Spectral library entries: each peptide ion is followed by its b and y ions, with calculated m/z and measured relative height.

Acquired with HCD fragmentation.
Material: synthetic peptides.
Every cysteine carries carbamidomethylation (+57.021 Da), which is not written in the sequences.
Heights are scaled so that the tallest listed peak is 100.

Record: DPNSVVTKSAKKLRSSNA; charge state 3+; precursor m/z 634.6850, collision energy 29
213.087	20	b_2
327.130	11	b_3
388.225	6	y_7^2
414.162	20	b_4
452.272	9	y_8^2
487.791	6	y_9^2
513.230	6	b_5
531.307	9	y_10^2
534.263	9	y_5
595.354	9	y_11^2
628.354	11	b_12^2
645.878	37	y_12^2
647.347	17	y_6
695.412	100	y_13^2
744.946	69	y_14^2
775.442	20	y_7
788.462	94	y_15^2
841.441	6	b_8
845.484	83	y_16^2
894.010	3	y_17^2
903.537	9	y_8
1061.606	9	y_10

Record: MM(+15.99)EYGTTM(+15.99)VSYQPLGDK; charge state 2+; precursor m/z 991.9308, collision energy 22
147.113	3	y_1
279.083	21	b_2
319.161	23	y_3
408.126	27	b_3
529.298	100	y_5
571.189	29	b_4
657.357	22	y_6
729.258	5	b_6
820.420	16	y_7
852.893	15	y_15^2
907.452	56	y_8
926.411	7	y_16^2
977.341	7	b_8
1006.520	23	y_9
1076.410	25	b_9
1153.556	25	y_10
1254.604	28	y_11
1326.505	7	b_11
1355.651	11	y_12
1412.673	36	y_13
1454.564	38	b_12
1575.736	7	y_14
1704.779	11	y_15

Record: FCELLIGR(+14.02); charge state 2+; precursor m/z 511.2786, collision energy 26
189.135	2	y_1
246.156	18	y_2
308.106	43	b_2
359.240	25	y_3
437.149	23	b_3
437.744	24	y_7^2
472.324	36	y_4
550.233	10	b_4
585.408	40	y_5
663.317	5	b_5
714.451	100	y_6
776.401	2	b_6
874.482	15	y_7